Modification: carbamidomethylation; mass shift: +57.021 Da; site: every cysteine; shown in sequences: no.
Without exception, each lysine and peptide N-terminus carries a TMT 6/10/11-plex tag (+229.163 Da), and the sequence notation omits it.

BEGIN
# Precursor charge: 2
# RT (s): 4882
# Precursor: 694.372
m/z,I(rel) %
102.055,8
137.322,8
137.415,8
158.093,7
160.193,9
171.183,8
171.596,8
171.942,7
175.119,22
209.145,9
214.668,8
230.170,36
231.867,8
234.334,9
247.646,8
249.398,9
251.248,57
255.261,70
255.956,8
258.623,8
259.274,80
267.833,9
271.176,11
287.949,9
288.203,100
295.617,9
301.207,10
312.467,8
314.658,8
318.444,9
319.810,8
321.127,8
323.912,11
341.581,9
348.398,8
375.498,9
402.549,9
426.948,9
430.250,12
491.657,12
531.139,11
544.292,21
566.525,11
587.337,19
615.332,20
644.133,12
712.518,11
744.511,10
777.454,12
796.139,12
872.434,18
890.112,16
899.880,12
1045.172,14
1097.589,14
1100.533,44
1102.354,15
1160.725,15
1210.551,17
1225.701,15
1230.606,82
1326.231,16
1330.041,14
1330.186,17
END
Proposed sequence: AENAQELDIR
Confidence: 99%
PTMs: only the fixed ones | Matched intensity: 30% | Protein match: NCK adaptor protein 2 (MGAL_10B053519, A0A8B6DK55) | Location: 54-63 | Measured neutral mass: 1386.729 Da | Order taken from the database: Q5-E6, L7-D8
Peaks accounted for:
y1	175.119
y2	288.203
b1	301.207
b2	430.250
b3	544.292
b4	615.332
b6	872.434
b8	1100.533
y1-NH3	158.093
y2-NH3	271.176
a4	587.337
imm(E)	102.055
whole tag	230.170

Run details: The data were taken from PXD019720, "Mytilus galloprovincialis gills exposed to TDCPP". The sample analysed here came from Mytilus galloprovincialis. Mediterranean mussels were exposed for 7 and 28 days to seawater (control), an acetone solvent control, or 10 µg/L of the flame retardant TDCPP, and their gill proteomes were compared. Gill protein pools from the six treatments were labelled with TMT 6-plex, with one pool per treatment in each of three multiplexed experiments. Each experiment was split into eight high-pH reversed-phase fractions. Experimental condition: run type: fraction series; material: gills; mixed conditions: control, solvent control (acetone) and TDCPP 10 µg/L at 7 and 28 days; extract: high pH reversed-phase peptide fraction; fraction: fraction 1. Enzyme used for proteolysis: trypsin. The measurements were made on LTQ Orbitrap Elite.